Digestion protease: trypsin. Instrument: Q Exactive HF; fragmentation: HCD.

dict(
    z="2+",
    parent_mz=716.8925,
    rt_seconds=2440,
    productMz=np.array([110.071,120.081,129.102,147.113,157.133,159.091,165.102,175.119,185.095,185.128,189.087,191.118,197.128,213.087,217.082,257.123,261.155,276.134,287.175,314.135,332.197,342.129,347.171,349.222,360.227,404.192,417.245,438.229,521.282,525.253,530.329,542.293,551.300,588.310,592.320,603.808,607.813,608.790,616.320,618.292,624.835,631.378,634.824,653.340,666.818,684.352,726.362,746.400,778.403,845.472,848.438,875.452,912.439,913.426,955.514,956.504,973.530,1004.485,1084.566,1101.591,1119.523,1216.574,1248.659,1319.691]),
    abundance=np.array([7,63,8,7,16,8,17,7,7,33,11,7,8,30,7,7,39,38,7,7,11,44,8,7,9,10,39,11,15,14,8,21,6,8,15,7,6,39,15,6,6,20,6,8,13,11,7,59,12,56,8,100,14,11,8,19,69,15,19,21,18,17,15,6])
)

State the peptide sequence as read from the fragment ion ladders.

The 2+ precursor ion, m/z 716.8925, has neutral mass 1431.770 Da.

In the y series, reading runs from the C-terminus and begins at water plus a proton (19.018):
y1 147.113: +128.095 = K
y ion 261.155: +114.042 = perhaps N, or G + G
y ion 360.227: +99.072 = V
y ion 417.245: +57.018 = G
y ion 530.329: +113.084 = L/I
y ion 631.378: +101.049 = T
y ion 746.400: +115.022 = D
y ion 845.472: +99.072 = V
y ion 973.530: +128.058 = Q
y ion 1101.591: +128.061 = Q
y ion 1248.659: +147.068 = F
y ion 1319.691: +71.032 = A
Going from the last y ion to the whole peptide (MH+): 113.09 = L/I

b ions, from the N-terminus, starting at a proton (1.007):
b2 185.128: +184.121 = a gap, perhaps A + L/I
b3 332.197: +147.069 = F
b5 588.310: +256.113 = perhaps Q + Q

Combined: LAFQQVDTLGV<114.042>K. These steps give only the mass of each gap. L stands for leucine or isoleucine, which have the same mass.

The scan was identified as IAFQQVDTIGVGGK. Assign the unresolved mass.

Gap 114.042 -> GG (114.043)
Total: 1431.772 Da calculated, 1431.770 Da from the precursor.

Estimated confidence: 0.99
Fragment ions:
- y1, 147.113
- y3, 261.155
- y4, 360.227
- y5, 417.245
- y6, 530.329
- y7, 631.378
- y8, 746.400
- y9, 845.472
- y10, 973.530
- y11, 1101.591
- y11²⁺, 551.300
- y12, 1248.659
- y12²⁺, 624.835
- y13, 1319.691
- b2, 185.128
- b3, 332.197
- b5, 588.310
- y1-H2O, 129.102
- y10-H2O, 955.514
- y10-NH3, 956.504
- y11-NH3, 1084.566
- y11-H2O²⁺, 542.293
- y12-NH3²⁺, 616.320
- a2, 157.133
- int QQ, 257.123
- int FQ, 276.134
- int AFQ, 347.171
- int FQQ, 404.192
- immonium F, 120.081
Likely interfering peptide: DTPDEPWAFQAR, charge 2, m/z 716.82; its peaks: y1 175.119, b2 217.082, b3 314.135, y4 521.282, y5 592.320, y6 778.403, y7 875.452, y9 1119.523, y10 1216.574